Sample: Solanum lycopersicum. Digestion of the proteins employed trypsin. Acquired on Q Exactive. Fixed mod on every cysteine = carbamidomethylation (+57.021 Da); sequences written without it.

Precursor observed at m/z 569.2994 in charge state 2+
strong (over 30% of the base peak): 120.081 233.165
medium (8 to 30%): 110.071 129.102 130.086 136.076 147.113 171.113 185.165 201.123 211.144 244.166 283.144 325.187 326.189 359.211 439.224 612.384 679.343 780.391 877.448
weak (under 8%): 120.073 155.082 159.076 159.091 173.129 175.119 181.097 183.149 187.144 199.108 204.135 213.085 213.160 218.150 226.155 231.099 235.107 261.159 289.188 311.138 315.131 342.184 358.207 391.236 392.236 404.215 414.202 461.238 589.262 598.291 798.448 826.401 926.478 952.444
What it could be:
#1 LFPTFQDAAK, 0.99
PTMs: none
Precursor error: -2.1 ppm
Backbone bonds with an ion: 7 of 9
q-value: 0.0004
Protein: protein disulfide-isomerase (LOC101261717, A0A3Q7H0A4)
Residues: 318-327
Taxon: Solanum lycopersicum
Residues the ladder does not order: L1-F2, F5-Q6
What each peak is: immonium F (120.08), a2 (233.17), y8 (877.45), y1-18 (129.10), y1 (147.11), y7 (780.39), y8^2 (439.22), y6 (679.34), internal PT-28 (171.11), y2-17 (201.12), y1-17 (130.09), b2 (261.16), internal PT (199.11), y4 (404.22), internal PTFQD (589.26), y2 (218.15), internal PT-18 (181.10), internal QDA (315.13), y3 (289.19)